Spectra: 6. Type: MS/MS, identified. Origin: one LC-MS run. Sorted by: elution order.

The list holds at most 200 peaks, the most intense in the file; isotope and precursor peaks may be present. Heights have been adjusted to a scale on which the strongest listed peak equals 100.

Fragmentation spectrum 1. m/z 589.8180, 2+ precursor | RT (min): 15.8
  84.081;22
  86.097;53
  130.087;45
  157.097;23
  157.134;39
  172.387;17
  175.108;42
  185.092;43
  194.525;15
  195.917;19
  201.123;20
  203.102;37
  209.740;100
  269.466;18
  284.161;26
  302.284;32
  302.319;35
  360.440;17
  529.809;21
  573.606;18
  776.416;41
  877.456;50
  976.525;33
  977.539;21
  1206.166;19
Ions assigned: imm(K-NH3) at 84.081 | y1-NH3 at 130.087 | a2 at 175.108 | b2-H2O at 185.092 | int TV at 201.123 | b2 at 203.102 | b3-H2O at 284.161 | y7 at 776.416 | y8 at 877.456 | y9 at 976.525
Proposed peptide: TTVTSSVQEVK
Match probability: 0.90
Formula: C49H87N13O20

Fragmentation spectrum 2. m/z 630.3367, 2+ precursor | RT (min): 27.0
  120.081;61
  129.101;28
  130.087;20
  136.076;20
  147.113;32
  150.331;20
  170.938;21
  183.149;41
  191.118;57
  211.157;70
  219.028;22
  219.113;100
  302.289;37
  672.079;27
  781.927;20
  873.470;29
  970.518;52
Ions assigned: imm(F) at 120.081 | y1-H2O at 129.101 | y1-NH3 at 130.087 | y1 at 147.113 | a2 at 191.118 | b2 at 219.113 | y8 at 873.470 | y9 at 970.518
Proposed peptide: AFAPLQDSPSVK
Match probability: 0.90
Formula: C57H90N14O18

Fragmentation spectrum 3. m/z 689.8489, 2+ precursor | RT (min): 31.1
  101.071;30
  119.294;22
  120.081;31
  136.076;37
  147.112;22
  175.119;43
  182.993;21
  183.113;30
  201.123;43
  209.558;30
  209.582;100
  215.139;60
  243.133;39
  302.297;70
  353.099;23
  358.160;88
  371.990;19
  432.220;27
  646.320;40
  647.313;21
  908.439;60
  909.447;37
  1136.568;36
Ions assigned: imm(Q) at 101.071 | imm(Y) at 136.076 | y1 at 175.119 | a2 at 215.139 | b2 at 243.133 | b3 at 358.160 | y3 at 432.220 | y5 at 646.320 | y7 at 908.439 | y7 isotope at 909.447 | y9 at 1136.568
Proposed peptide: LEDIYVVDQER
Match probability: 0.99
Formula: C60H95N15O22

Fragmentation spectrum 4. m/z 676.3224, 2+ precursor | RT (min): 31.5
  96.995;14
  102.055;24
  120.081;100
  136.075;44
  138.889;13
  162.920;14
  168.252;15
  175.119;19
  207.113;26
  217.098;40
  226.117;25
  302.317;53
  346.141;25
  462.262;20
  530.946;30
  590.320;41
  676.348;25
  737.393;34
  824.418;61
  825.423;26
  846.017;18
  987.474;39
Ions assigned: imm(E) at 102.055 | imm(F) at 120.081 | imm(Y) at 136.075 | y1 at 175.119 | a2 at 207.113 | b2-H2O at 217.098 | b3-H2O at 346.141 | y4 at 462.262 | y6 at 590.320 | y7 at 737.393 | y8 at 824.418 | y8 isotope at 825.423 | y9 at 987.474
Proposed peptide: FSEYSFGATVSR selected as M+1
Match probability: 0.85
Runners-up: anything else, 0.15
Formula: C61H87N15O20

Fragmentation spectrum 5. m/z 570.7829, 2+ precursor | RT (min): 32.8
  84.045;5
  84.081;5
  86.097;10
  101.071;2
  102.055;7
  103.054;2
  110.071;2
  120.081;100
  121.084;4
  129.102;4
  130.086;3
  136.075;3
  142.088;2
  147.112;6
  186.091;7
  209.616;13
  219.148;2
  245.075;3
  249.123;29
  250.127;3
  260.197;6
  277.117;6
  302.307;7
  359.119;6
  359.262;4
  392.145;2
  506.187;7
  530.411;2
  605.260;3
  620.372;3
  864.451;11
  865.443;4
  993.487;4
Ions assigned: imm(E-H2O) at 84.045 | imm(K-NH3) at 84.081 | imm(L/I) at 86.097 | imm(E) at 102.055 | imm(F) at 120.081 | imm(F) isotope at 121.084 | y1-H2O at 129.102 | y1-NH3 at 130.086 | y1 at 147.112 | int ED at 245.075 | a2 at 249.123 | a2 isotope at 250.127 | y2 at 260.197 | b2 at 277.117 | int DEN at 359.119 | y3 at 359.262 | b3 at 392.145 | int DENF at 506.187 | y5 at 620.372 | y7 at 864.451 | y8 at 993.487
Proposed peptide: FEDENFVLK
Match probability: 0.98
Formula: C53H77N11O17

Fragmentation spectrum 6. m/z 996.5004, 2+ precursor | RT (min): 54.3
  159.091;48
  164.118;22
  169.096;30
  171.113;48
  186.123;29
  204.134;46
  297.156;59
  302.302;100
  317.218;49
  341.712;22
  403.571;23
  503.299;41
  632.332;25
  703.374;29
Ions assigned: imm(W) at 159.091 | int PA at 169.096 | b2 at 171.113 | y2-H2O at 186.123 | y2 at 204.134 | int PAQ at 297.156 | y3 at 317.218 | y4 at 503.299 | y5 at 632.332 | y6 at 703.374
Proposed peptide: VAFPAQSM(+15.99)DNVLAEWLGK
Match probability: 0.90
Formula: C90H138N22O27S

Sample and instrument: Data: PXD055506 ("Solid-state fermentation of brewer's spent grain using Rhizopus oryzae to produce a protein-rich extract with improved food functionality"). The study's record names Hordeum vulgare and Rhizopus arrhizus. Brewer's spent grain, a brewing side stream, was fermented in solid state with the edible fungus Rhizopus oryzae to make a protein-rich extract for food use. Proteomics characterised the protein composition of raw and fermented spent grain and of protein extracts made from fermented and non-fermented grain, including different fermentation times. Experimental condition: treatment: solid-state fermentation with Rhizopus oryzae; material: brewer's spent grain. The proteins underwent trypsin digestion. Measured on Q Exactive HF (HCD).